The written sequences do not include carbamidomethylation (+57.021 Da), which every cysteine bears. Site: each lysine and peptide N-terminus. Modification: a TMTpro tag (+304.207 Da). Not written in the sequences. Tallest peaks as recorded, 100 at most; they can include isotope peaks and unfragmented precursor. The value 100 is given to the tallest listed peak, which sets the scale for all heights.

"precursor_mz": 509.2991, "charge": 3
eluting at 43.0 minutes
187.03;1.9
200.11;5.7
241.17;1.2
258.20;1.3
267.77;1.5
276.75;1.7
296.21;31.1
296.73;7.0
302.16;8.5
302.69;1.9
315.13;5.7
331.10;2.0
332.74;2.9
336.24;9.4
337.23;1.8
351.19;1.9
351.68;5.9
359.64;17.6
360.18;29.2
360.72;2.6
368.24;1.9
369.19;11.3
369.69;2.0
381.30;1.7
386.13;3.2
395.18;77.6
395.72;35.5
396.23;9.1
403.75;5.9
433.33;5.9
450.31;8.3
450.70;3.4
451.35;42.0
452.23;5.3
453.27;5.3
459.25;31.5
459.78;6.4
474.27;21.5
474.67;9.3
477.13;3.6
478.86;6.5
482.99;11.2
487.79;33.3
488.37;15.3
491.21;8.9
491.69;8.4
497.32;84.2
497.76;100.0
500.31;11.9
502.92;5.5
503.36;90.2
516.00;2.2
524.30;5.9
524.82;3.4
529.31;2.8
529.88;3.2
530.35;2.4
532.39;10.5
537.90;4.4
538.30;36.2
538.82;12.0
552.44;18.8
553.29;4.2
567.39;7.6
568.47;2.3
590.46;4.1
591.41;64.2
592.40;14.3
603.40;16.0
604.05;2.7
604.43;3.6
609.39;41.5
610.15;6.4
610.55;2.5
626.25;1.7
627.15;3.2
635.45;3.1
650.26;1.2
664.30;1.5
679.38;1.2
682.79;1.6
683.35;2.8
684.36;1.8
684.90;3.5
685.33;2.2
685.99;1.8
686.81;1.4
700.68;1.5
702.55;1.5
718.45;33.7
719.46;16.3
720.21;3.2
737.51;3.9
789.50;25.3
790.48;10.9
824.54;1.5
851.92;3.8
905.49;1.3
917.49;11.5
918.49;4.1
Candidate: QVADAQGTK
Posterior probability: 99%
Modifications: only the fixed ones | Theoretical neutral mass: 1524.8757 Da | Explained intensity: 58% | Backbone bonds with an ion: 7 of 8 | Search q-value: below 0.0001 | From protein: Secreted protein (KY5_4572c, A0A291QCS6) | Species: Streptomyces formicae | Measured neutral mass: 1524.875 Da
Peak labels:
497.76 → y7++
503.36 → precursor-H2O+++
395.18 → b5++
591.41 → y3-H2O+
451.35 → y1+
609.39 → y3+
538.30 → b8++
718.45 → b4+
487.79 → b7++
459.25 → b6++
789.50 → b5+
552.44 → y2+
359.64 → b4++
719.46 → b4+ iso1
603.40 → b3+
917.49 → b6+
369.19 → y4++
790.48 → b5+ iso1
532.39 → b2+
450.31 → b6-H2O++
452.23 → y1+ iso1
553.29 → y2+ iso1
918.49 → b6+ iso1
737.51 → y4+

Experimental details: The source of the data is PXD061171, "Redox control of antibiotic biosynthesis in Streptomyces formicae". Sample species: Streptomyces formicae. Peptides were generated by digestion with trypsin. The instrument was Orbitrap Eclipse, and the fragmentation method was CID. Fragments were measured at unit resolution, so match them within 0.5 m/z.